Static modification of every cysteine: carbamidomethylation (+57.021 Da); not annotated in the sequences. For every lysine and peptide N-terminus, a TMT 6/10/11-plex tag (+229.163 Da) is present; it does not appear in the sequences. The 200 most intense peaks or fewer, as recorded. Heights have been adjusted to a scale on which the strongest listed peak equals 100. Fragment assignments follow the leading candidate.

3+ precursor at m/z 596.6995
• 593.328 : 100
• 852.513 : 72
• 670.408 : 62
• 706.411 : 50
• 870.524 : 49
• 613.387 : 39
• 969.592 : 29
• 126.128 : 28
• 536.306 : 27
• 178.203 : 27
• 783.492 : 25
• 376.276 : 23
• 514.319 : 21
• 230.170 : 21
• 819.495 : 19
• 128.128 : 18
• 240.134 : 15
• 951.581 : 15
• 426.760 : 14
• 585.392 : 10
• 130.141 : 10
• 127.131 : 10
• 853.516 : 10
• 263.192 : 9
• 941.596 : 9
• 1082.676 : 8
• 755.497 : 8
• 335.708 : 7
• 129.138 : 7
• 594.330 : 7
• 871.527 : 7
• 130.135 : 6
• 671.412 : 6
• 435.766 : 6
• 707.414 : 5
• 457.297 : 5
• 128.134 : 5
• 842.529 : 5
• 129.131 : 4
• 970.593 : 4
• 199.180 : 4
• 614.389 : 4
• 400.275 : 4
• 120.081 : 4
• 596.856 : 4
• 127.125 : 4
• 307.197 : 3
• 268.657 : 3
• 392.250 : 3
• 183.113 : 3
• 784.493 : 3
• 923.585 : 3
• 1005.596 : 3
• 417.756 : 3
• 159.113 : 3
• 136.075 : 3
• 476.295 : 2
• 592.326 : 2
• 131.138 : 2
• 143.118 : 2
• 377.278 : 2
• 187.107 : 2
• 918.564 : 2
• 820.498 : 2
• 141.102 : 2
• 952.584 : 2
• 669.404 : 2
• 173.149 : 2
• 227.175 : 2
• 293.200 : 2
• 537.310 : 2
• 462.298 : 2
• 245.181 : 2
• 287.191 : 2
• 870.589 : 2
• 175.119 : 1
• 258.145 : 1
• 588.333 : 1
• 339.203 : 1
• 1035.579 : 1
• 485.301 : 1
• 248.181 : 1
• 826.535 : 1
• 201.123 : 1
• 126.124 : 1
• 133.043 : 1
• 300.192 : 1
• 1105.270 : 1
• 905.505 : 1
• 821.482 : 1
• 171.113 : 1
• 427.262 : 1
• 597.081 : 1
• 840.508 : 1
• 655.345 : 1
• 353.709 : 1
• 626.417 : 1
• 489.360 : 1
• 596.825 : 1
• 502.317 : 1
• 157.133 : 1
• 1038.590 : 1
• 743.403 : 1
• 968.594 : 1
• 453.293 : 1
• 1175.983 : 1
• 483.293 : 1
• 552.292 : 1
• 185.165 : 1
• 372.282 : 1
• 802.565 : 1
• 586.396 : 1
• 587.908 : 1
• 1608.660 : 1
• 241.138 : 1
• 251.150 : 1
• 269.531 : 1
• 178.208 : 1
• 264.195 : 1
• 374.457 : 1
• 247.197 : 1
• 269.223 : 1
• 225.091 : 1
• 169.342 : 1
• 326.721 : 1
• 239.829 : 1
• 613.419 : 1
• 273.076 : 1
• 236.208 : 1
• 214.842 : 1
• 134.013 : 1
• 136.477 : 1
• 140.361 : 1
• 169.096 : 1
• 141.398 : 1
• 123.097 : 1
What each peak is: 376.28 (y1); 536.31 (y2); 268.66 (y2^2); 593.33 (y3); 706.41 (y4); 353.71 (y4^2); 819.50 (y5); 918.56 (y6); 1005.60 (y7); 287.19 (b1); 400.28 (b2); 457.30 (b3); 514.32 (b4); 613.39 (b5); 670.41 (b6); 783.49 (b7); 870.52 (b8); 969.59 (b9); 1082.68 (b10); 852.51 (b8-H2O); 951.58 (b9-H2O); 372.28 (a2); 585.39 (a5); 755.50 (a7); 842.53 (a8); 941.60 (a9); 143.12 (LG-CO internal); 159.11 (SV-CO internal); 169.10 (SV-H2O internal); 171.11 (LG internal); 183.11 (LS-H2O internal); 187.11 (SV internal); 199.18 (II-CO internal); 201.12 (LS internal); 227.18 (II internal); 240.13 (GLS-H2O internal); 258.15 (GLS internal); 300.19 (LSV internal); 133.04 (imm C(cam)); 230.17 (whole tag); 126.12 (reporter ion); 126.13 (reporter ion); 127.13 (reporter ion); 127.13 (reporter ion); 128.13 (reporter ion); 128.13 (reporter ion); 129.13 (reporter ion); 129.14 (reporter ion); 130.14 (reporter ion); 130.14 (reporter ion); 131.14 (reporter ion); 241.14 (GLS-H2O internal isotope); 377.28 (y1 isotope); 537.31 (y2 isotope); 586.40 (a5 isotope); 594.33 (y3 isotope); 614.39 (b5 isotope); 671.41 (b6 isotope); 707.41 (y4 isotope); 784.49 (b7 isotope); 820.50 (y5 isotope); 853.52 (b8-H2O isotope); 871.53 (b8 isotope); 952.58 (b9-H2O isotope); 970.59 (b9 isotope)
Putative peptide: GLGGVGLSVIIGCK, very strong
Molecular formula: C74[13C]8H144N18[15N]2O21S
Calculated mass: 1787.0745 Da
Mass error: +1.2 ppm
Explained intensity: 84%
Bond coverage: 13 of 13
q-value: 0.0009
Specificity: one end was not made by the enzyme
Residues whose order the peaks leave open: none

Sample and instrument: Organism of origin: Mus musculus. Conditions of this sample: run type: fraction series; material: liver; genotype: Hlcs floxed; time: 24 h fasted; tmt mix: eGFP-injected control and iCre-injected Hlcs liver knockout; fraction: 24. For digestion, trypsin was used. Instrument: Orbitrap Fusion Lumos (fragmentation by HCD).